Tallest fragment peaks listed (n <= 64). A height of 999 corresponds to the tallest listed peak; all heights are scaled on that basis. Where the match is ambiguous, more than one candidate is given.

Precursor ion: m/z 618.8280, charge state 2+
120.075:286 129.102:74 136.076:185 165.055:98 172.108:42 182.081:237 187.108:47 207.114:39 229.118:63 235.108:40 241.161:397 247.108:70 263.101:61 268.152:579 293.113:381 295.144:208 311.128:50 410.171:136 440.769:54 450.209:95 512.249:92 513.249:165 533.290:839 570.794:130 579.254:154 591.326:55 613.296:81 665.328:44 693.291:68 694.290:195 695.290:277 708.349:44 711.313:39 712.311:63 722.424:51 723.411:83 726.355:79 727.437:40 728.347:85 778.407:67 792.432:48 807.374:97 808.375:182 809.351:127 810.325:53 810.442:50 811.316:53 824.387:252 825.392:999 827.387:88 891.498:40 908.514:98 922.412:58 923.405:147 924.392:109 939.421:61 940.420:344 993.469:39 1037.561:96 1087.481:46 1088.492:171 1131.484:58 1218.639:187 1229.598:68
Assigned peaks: y1 = 182.081 | y2 = 311.128 | y8 = 908.514 | y9 = 1037.561 | y2-H2O = 293.113 | y8-NH3 = 891.498 | b7-H2O = 722.424 | b7-NH3 = 723.411 | b8-NH3 = 810.442 | a2 = 172.108 | imm Y = 136.076
First choice: QAEGKLISVEY (confidence 0.90)
Elemental formula: C55H89N13O19; Precursor mass error: +1.4 ppm; Intensity explained: 14%; Taxon: Homo sapiens; Precursor neutral mass: 1235.641 Da; Residues whose order the peaks leave open: Q1-A2, G4-V9
Likely interfering peptide: FFDPNTHENL, charge 2, m/z 617.28; its peaks: b2 = 295.144 | b3 = 410.171 | y4 = 512.249 | y5 = 613.296 | y7 = 824.387 | y8 = 939.421

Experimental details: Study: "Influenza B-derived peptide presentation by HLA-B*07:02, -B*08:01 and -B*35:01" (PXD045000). In terms of species, the sample is from Homo sapiens. Recorded for this sample: strain: C1R.B*35:01; material: B-lymphoblastoid cells; genotype: transfected with HLA-B*35:01; treatment: uninfected; extract: HLA class I peptides immunopurified with W6/32 antibody; fraction: pool 7. Proteolytic digestion was not part of the sample preparation. The data come from Q Exactive.